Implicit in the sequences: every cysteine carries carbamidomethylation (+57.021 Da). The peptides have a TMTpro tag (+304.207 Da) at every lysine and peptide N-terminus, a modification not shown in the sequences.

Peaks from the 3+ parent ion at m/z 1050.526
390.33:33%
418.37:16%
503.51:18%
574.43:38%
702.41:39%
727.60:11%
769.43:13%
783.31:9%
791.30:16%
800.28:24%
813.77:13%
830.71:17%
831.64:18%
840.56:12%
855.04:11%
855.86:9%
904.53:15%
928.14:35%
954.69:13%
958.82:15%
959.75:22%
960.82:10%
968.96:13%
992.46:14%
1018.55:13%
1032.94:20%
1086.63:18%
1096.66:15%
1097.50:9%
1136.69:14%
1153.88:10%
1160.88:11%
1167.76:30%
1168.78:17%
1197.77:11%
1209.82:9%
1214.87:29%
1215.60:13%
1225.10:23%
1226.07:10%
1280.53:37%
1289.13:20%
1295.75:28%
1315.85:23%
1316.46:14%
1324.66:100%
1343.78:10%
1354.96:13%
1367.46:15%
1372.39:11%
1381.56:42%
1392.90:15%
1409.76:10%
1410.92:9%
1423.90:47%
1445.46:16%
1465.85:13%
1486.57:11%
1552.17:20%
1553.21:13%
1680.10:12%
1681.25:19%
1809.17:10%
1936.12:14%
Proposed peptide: LSYDQQQQQQQQQQQQQQALQSR
Probability correct: 99%
Modifications: only the fixed ones; Calculated monoisotopic mass: 3148.5571 Da; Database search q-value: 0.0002; Protein match: Retinoic acid-induced protein 1 (RAI1, Q7Z5J4); Residues: 274-296; Protein's organism: Homo sapiens; Precursor neutral mass: 3148.556 Da
Fragment assignments:
390.33:33% y3
418.37:16% b1
503.51:18% y4
574.43:38% y5
702.41:39% y6
727.60:11% unassigned
769.43:13% unassigned
783.31:9% unassigned
791.30:16% unassigned
800.28:24% y13++
813.77:13% unassigned
830.71:17% y7
831.64:18% b11-H2O++
840.56:12% b11++
855.04:11% unassigned
855.86:9% unassigned
904.53:15% b12++
928.14:35% y15++
954.69:13% unassigned
958.82:15% y8
959.75:22% b13-H2O++
960.82:10% unassigned
968.96:13% b13++
992.46:14% y16++
1018.55:13% unassigned
1032.94:20% b14++
1086.63:18% y9
1096.66:15% b15++
1097.50:9% unassigned
1136.69:14% unassigned
1153.88:10% unassigned
1160.88:11% b16++
1167.76:30% b7
1168.78:17% b7 13C
1197.77:11% y10-NH3
1209.82:9% unassigned
1214.87:29% y10
1215.60:13% unassigned
1225.10:23% unassigned
1226.07:10% unassigned
1280.53:37% unassigned
1289.13:20% unassigned
1295.75:28% b8
1315.85:23% unassigned
1316.46:14% unassigned
1324.66:100% unassigned
1343.78:10% unassigned
1354.96:13% unassigned
1367.46:15% unassigned
1372.39:11% unassigned
1381.56:42% unassigned
1392.90:15% unassigned
1409.76:10% unassigned
1410.92:9% unassigned
1423.90:47% b9
1445.46:16% unassigned
1465.85:13% unassigned
1486.57:11% unassigned
1552.17:20% unassigned
1553.21:13% unassigned
1680.10:12% b11
1681.25:19% unassigned
1809.17:10% unassigned
1936.12:14% b13

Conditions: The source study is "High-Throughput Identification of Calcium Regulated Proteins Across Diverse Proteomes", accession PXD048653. The biological source of the sample is Homo sapiens. The sample: strain: HEK293T; material: cell lysate, soluble fraction after heating; treatment: thermal gradient 42-62 °C (PISA). The digestion used trypsin. Instrument: Orbitrap Eclipse; fragmentation: CID. Expect fragment mass errors of up to 0.5 m/z.